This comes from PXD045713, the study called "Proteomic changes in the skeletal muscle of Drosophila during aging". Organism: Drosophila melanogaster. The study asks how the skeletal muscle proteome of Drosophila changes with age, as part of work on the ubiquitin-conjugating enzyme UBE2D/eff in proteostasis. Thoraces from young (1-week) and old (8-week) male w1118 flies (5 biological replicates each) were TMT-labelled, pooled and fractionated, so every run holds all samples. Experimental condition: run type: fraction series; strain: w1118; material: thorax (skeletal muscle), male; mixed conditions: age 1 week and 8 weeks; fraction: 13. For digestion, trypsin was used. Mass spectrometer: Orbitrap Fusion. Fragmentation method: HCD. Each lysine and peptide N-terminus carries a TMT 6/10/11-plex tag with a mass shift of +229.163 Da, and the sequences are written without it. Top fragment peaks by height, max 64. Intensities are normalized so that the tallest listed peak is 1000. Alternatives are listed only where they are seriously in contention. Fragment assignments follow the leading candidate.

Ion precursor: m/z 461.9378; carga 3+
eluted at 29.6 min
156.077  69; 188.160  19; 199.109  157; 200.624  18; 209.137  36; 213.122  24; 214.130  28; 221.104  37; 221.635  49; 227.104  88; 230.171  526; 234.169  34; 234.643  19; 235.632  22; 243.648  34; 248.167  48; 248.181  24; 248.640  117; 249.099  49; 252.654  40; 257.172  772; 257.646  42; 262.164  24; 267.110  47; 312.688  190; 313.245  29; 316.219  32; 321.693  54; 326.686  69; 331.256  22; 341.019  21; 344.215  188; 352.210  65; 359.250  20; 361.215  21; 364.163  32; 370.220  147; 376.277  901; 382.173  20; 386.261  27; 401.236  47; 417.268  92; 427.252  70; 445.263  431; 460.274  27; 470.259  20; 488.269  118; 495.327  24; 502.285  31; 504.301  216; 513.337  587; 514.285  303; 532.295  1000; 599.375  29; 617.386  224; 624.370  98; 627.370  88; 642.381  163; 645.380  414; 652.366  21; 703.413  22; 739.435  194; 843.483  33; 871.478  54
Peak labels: y1 +K = 376.277; y2 +H = 513.337; y2++ = 257.172; y3 +E = 642.381; y3++ = 321.693; y4 +P = 739.435; y4++ = 370.220; b1 +N = 344.215; b2 +T = 445.263; b3 +S = 532.295; b4 +L = 645.380; b6 +PE = 871.478; y1-NH3 = 359.250; y2-H2O = 495.327; y3-H2O = 624.370; y3-H2O++ = 312.688; y4-H2O++ = 361.215; b2-H2O = 427.252; b3-H2O = 514.285; b4-H2O = 627.370; a1 = 316.219; a2 = 417.268; a3 = 504.301; a4 = 617.386; a6 = 843.483; internal-PE-CO = 199.109; internal-PE = 227.104; internal-EH-H2O = 249.099; internal-EH = 267.110; internal-PEH = 364.163; tag ion = 230.171
Leading candidate: NTSLPEHK
Estimated confidence: near certain
Alternatives: nothing close
Mods: only the fixed ones
Mass error: -0.6 ppm
Cleavages seen: 7 of 7
Protein match: Glycerate kinase (Glyctk, Q9VQC4)
Organism: Drosophila melanogaster
Residues whose order the peaks leave open: none